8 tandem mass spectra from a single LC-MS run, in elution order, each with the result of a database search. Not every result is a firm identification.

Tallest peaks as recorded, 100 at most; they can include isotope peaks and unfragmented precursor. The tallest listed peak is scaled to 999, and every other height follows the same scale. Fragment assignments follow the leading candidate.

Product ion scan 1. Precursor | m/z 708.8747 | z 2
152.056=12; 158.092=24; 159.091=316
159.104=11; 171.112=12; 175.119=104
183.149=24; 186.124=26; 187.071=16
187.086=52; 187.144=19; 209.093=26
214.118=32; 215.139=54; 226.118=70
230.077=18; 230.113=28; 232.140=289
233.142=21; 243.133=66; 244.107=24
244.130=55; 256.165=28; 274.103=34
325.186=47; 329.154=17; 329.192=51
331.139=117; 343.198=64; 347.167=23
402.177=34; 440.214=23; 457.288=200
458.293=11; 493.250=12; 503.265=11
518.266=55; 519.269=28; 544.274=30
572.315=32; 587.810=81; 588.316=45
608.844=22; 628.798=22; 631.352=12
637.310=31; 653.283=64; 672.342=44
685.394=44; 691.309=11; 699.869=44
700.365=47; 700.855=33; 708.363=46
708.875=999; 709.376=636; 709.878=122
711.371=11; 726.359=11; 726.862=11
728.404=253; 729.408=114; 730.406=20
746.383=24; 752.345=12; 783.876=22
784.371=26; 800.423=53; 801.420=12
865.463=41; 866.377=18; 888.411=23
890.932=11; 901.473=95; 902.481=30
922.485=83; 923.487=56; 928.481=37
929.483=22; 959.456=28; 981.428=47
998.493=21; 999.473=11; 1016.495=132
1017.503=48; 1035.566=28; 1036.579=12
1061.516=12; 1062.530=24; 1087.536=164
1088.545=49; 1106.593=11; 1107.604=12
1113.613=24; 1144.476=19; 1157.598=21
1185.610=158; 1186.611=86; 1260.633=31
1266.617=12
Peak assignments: 175.119 y1 +R; 232.140 y2 +G; 347.167 y3 +D; 503.265 y4 +R; 587.810 y10++; 243.133 b2 +LE; 1185.610 b10; 158.092 y1-NH3; 329.154 y3-H2O; 928.481 y8-NH3; 1157.598 y10-NH3; 215.139 a2; 699.869 prec-H2O++; 700.365 prec-NH3++; 708.875 prec++; 233.142 y2 iso1; 588.316 y10++ iso1; 709.376 prec++ iso1; 709.878 prec++ iso2; 929.483 y8-NH3 iso1; 1186.611 b10 iso1
Assignment: LETQSLLERDGR - 0.90
Precursor mass error: -1.4 ppm | Backbone bonds with an ion: 5 of 11 | Organism: Ruegeria pomeroyi

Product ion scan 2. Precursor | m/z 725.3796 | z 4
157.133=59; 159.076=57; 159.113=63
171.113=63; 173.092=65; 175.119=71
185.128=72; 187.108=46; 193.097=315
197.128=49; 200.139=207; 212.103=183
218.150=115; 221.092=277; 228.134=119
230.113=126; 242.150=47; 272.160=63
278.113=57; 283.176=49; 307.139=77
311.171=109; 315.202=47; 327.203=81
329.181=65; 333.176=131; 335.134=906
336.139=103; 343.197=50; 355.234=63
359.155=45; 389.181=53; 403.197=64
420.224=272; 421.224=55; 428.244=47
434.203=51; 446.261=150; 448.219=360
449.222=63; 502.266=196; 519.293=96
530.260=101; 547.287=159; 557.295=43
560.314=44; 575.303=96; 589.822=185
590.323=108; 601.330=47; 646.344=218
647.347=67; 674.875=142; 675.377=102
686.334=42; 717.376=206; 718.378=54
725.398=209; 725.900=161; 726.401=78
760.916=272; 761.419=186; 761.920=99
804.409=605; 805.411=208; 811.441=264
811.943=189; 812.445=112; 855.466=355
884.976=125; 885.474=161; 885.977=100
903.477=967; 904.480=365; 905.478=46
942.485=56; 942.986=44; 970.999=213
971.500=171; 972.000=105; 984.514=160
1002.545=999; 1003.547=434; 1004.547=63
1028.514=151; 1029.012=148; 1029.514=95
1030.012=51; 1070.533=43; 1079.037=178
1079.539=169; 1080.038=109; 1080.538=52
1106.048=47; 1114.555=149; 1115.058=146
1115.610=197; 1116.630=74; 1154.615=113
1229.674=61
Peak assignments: none made
Assignment: unknown

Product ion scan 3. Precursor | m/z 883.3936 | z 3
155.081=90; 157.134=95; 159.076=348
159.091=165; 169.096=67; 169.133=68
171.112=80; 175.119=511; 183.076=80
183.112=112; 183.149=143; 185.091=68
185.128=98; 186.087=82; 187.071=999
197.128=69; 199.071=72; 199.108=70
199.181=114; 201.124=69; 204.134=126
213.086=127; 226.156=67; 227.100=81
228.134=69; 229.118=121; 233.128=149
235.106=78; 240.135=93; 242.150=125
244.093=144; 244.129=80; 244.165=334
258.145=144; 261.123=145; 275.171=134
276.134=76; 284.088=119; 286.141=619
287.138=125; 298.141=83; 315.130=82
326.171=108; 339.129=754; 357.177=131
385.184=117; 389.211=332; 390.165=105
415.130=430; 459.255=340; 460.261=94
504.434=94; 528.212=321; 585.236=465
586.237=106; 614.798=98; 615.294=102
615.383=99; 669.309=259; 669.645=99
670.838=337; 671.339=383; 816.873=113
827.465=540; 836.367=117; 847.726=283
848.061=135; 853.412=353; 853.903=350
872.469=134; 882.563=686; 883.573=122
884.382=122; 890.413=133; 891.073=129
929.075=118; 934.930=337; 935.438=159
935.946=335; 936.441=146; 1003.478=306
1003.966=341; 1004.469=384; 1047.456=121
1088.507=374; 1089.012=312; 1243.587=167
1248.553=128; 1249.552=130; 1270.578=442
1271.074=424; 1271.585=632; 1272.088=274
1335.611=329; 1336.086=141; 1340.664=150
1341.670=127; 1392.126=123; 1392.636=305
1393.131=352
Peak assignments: none made
Assignment: none found

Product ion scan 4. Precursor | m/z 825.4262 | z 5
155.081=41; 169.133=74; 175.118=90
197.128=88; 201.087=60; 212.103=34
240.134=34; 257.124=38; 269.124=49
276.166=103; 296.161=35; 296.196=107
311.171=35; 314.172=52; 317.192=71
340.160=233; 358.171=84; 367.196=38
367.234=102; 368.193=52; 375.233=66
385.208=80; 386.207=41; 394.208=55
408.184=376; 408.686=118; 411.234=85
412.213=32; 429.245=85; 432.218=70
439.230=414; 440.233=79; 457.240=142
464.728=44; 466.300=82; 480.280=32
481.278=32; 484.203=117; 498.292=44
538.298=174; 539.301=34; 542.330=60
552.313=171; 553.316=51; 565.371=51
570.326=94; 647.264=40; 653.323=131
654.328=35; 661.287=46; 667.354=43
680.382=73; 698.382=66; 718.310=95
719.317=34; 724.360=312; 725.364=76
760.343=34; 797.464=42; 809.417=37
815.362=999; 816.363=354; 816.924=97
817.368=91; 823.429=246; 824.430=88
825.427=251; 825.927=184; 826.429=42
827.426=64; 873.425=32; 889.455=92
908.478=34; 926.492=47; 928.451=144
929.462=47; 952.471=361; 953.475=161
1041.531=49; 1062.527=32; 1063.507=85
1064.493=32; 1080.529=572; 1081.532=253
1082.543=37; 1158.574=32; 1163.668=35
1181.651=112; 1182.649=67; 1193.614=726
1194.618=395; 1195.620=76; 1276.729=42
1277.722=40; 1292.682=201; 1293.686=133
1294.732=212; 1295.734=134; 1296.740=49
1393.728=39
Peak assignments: none made
Assignment: unidentified
Several fragments fit a peptide of similar m/z: EALAIAEANKLGIPVVAVVDTNC[Carbamidomethyl]SPDGVDYIIPGNDDAAR, 5+, precursor 825.42. Ions: 175.118 y1; 201.087 b2; 314.172 b3; 317.192 y3; 385.208 b4; 432.218 y4; 498.292 b5; 661.287 y6; 718.310 y7; 815.362 y8; 928.451 y9; 1041.531 y10; 1181.651 b12; 1294.732 b13

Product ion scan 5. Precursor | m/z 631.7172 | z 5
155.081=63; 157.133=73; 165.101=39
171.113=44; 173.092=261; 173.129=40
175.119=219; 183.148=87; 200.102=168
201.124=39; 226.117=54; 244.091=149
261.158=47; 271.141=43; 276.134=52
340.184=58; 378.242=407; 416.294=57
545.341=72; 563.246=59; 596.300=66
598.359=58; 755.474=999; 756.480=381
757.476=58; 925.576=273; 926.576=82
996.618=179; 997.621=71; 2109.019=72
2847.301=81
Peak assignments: none made
Assignment: no peptide assigned

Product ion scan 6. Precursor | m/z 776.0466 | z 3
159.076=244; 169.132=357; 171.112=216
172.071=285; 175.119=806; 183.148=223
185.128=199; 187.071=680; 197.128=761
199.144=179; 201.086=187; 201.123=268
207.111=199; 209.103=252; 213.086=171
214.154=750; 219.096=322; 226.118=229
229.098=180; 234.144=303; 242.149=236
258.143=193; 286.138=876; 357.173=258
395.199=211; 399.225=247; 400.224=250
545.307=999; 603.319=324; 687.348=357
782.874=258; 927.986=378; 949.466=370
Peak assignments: none made
Assignment: unassigned

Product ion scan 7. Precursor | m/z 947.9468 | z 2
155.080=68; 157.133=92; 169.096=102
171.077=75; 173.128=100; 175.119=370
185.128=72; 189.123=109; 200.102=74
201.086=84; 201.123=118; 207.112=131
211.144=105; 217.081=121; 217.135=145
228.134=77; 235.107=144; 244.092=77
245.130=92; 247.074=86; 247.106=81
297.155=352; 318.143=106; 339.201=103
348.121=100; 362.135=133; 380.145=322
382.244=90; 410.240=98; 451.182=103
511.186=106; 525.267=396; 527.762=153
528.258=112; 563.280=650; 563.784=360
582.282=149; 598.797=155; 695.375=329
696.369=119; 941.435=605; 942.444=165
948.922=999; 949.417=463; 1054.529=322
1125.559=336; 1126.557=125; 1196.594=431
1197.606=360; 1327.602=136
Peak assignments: none made
Assignment: unknown

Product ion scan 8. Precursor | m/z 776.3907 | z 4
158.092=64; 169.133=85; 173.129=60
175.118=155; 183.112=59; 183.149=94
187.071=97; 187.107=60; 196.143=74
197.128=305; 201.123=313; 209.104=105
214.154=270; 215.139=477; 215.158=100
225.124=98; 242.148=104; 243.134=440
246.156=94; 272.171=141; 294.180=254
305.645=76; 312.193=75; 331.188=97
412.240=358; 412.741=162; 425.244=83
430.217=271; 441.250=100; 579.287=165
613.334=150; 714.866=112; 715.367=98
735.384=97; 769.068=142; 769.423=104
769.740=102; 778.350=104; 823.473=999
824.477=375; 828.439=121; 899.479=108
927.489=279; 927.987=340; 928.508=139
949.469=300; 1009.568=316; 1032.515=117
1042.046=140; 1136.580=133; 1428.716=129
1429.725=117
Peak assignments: none made
Assignment: unknown

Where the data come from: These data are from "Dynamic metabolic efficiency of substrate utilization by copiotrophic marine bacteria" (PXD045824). Species listed for the study: Alteromonas macleodii and Ruegeria pomeroyi DSS-3. Protease: trypsin. Which instrument? Orbitrap Fusion.